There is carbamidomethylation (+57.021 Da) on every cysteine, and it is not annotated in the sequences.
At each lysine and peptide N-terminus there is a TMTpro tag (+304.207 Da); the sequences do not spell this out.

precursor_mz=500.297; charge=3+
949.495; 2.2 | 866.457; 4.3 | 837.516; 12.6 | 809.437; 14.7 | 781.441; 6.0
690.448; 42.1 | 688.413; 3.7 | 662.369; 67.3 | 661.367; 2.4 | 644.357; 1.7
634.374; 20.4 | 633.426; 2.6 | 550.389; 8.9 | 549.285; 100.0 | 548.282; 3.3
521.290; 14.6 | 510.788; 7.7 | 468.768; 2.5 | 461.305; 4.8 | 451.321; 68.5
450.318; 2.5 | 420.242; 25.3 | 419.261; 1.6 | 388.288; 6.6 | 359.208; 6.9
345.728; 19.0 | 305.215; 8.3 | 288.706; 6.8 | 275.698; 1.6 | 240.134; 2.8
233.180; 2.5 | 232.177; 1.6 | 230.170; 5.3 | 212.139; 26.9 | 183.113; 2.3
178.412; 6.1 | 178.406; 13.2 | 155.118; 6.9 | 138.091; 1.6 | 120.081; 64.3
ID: DELFGT(-18.01)VK (confidence 0.90)
PTMs: dehydration on T6
Elemental formula: C57[13C]14H113N11[15N]4O19
Intensity explained: 83%
Bond coverage: 7 of 7
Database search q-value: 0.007
Source protein: Twinfilin-2 (TWF2, Q6IBS0)
Location: 119-126
Residues the ladder does not order: none
Assigned peaks: 549.29 is b2; 451.32 is y1; 662.37 is b3; 120.08 is F immonium; 690.45 is y4; 420.24 is b1; 634.37 is a3; 345.73 is y4++; 809.44 is b4; 521.29 is a2; 837.52 is y5; 550.39 is y2; 305.22 is intact tag; 155.12 is int T(-18.01)V-CO; 781.44 is a4; 866.46 is b5; 240.13 is int GT(-18.01)V; 633.43 is y3; 183.11 is int T(-18.01)V; 949.50 is b6; 644.36 is b3-H2O; 275.70 is y2++; 419.26 is y5++

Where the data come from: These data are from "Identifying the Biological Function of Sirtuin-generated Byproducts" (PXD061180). The biological material was derived from Homo sapiens. The sample: strain: HCT116; material: cell lysate; extract: soluble fraction after 48-58 °C heat gradient; multiplexed treatments: water control, O-acetyl-ADP-ribose, ADP-ribose, nicotinamide, NAD, AMP (1 mM each). enzyme=trypsin. The mass spectrometer used was Orbitrap Fusion Lumos, with HCD as the fragmentation method.